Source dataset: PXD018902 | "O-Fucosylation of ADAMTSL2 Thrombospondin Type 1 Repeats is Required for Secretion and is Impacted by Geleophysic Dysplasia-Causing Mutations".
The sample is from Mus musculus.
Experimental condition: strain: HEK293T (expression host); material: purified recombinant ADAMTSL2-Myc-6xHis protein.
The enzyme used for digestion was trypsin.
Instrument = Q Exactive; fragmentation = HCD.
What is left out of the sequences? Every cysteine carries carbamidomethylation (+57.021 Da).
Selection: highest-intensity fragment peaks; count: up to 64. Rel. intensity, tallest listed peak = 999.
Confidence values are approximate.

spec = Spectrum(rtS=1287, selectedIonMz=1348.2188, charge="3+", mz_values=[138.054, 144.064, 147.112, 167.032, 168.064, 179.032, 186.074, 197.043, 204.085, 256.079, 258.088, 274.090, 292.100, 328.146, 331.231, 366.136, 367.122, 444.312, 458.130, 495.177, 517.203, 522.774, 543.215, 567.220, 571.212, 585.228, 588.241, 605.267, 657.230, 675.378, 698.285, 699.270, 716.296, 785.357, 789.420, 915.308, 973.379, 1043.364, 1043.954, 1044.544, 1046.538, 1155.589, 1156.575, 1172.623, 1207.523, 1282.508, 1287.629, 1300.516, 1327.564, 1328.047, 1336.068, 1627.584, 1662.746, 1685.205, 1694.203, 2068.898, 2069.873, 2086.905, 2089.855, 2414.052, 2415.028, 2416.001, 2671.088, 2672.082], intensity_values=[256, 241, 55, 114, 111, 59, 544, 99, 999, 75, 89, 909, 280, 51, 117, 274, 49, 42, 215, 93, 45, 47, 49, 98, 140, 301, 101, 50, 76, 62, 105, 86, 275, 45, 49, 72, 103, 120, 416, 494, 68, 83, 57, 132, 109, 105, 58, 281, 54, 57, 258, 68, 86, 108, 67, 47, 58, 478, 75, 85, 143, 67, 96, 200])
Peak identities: nothing assigned
Proposed peptide: unassigned
Neutral mass: 4041.635 Da